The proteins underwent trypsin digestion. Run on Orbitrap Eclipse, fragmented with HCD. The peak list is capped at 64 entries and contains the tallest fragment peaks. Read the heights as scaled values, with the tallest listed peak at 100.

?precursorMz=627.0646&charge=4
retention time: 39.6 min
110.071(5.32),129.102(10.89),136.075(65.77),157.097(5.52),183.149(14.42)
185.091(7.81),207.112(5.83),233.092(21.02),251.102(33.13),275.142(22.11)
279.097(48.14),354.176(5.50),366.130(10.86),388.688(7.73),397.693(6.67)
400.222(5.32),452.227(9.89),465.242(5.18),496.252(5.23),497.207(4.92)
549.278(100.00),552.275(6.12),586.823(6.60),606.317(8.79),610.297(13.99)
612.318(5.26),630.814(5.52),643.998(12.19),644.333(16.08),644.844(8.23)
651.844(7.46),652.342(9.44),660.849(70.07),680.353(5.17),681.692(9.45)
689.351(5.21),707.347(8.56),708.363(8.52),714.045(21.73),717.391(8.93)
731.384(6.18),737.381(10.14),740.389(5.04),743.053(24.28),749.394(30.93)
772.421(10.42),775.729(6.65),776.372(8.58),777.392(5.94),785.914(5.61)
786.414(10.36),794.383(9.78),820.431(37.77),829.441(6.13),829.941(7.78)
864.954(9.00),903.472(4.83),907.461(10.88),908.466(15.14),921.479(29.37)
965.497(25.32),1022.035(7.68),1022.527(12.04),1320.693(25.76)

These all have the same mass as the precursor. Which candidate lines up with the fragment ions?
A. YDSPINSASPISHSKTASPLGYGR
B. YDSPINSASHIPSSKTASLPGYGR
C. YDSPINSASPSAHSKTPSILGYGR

YDSPINSASHIPSSKTASLPGYGR, choice B.

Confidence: very high, 99%
Annotated peaks: 110.071 imm H; 136.075 imm Y; 157.097 int SP-CO; 185.091 int SP; 251.102 a2; 275.142 y5++; 279.097 b2; 366.130 b3; 400.222 int PSSK; 452.227 y4; 549.278 y5; 612.318 y12++; 643.998 y19+++; 644.333 y19+++ isotope; 651.844 y13-H2O++; 652.342 y13-H2O++ isotope; 660.849 y13++; 681.692 y20+++; 714.045 y21+++; 717.391 y14++; 731.384 y7-H2O; 743.053 y22+++; 749.394 y7; 785.914 y15++; 786.414 y15++ isotope; 820.431 y8; 829.441 y16++; 829.941 y16++ isotope; 864.954 y17++; 903.472 y9-H2O; 908.466 y18++; 921.479 y9; 965.497 y19++; 1022.035 y20++; 1022.527 y20++ isotope; 1320.693 y13